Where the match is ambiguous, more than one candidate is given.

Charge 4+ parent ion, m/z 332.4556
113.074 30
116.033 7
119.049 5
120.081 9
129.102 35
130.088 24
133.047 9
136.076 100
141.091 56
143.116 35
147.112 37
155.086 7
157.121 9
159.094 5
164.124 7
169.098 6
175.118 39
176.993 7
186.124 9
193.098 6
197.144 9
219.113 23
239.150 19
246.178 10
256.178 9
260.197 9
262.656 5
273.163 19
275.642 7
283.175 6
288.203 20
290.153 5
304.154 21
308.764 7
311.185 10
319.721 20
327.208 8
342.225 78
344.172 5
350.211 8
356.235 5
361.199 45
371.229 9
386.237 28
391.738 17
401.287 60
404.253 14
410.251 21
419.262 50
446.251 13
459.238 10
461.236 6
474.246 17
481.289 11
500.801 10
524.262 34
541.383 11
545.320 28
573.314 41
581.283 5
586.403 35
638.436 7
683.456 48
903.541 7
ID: AVRPGYPK(cam)LIR
Reliability: 90%
Also possible: none close
Chemical formula: C61H103N19O14 | Calculated monoisotopic mass: 1325.7932 Da | Precursor error: +0.1 ppm | Intensity explained: 39% | Source protein: Vitronectin (VTN, P04004) | Location: 187-197 | Measured neutral mass: 1325.793 Da | Order taken from the database: none
Peak labels: [(175.118, "y1"), (288.203, "y2"), (401.287, "y3"), (586.403, "y4"), (683.456, "y5"), (903.541, "y7"), (500.801, "y8^2"), (386.237, "y9^3"), (419.262, "y10^3"), (481.289, "b5"), (143.116, "a2"), (311.185, "internal-RPG"), (410.251, "internal-VRPG"), (474.246, "internal-RPGY"), (136.076, "immonium Y")]

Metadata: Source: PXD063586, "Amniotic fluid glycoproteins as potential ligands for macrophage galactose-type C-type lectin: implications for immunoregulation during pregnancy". Source organism: Homo sapiens. Sample conditions: material: amniotic fluid. Proteins were cut into peptides with trypsin. MS/MS acquired on Orbitrap Exploris 480.